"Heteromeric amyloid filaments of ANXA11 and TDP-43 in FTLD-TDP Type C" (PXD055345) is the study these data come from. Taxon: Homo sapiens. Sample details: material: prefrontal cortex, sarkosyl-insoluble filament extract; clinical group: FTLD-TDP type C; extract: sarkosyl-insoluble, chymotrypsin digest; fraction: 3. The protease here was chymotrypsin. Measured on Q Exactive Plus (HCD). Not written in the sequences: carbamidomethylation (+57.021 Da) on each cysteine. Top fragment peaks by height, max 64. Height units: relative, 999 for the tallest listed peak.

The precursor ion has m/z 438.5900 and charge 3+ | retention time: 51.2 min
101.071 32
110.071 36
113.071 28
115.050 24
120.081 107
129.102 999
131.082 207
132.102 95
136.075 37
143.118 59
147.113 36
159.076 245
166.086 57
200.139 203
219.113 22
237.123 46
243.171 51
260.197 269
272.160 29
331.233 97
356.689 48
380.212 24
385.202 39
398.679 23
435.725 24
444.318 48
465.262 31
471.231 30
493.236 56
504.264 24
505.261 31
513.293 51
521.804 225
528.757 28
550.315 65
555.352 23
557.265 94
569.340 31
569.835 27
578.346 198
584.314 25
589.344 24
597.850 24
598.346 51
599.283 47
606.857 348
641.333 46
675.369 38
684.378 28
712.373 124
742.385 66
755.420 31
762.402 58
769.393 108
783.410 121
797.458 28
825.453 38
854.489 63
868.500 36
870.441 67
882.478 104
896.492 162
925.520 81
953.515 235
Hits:
* TGLARGGEQLAKL (0.99)
PTMs: none
Elemental formula: C56H100N18O18
Precursor mass error: +1.4 ppm
Explained intensity: 39%
Bonds covered: 8 of 12
Protein match: V-type proton ATPase subunit D (ATP6V1D, Q9Y5K8)
Location: 122-134
Observed mass: 1312.748 Da
Residues the ladder does not order: A4-E8
Peaks accounted for:
m/z 101.071: immonium Q
m/z 131.082: a2
m/z 132.102: y1
m/z 159.076: b2
m/z 243.171: y2-NH3
m/z 260.197: y2
m/z 272.160: b3
m/z 331.233: y3
m/z 435.725: b9++
m/z 444.318: y4
m/z 513.293: y10-NH3++
m/z 521.804: y10++
m/z 555.352: y5-NH3
m/z 569.340: y11-H2O++
m/z 569.835: y11-NH3++
m/z 578.346: y11++
m/z 597.850: y12-H2O++
m/z 598.346: y12-NH3++
m/z 606.857: y12++
m/z 742.385: b8
m/z 797.458: y8-H2O
m/z 870.441: b9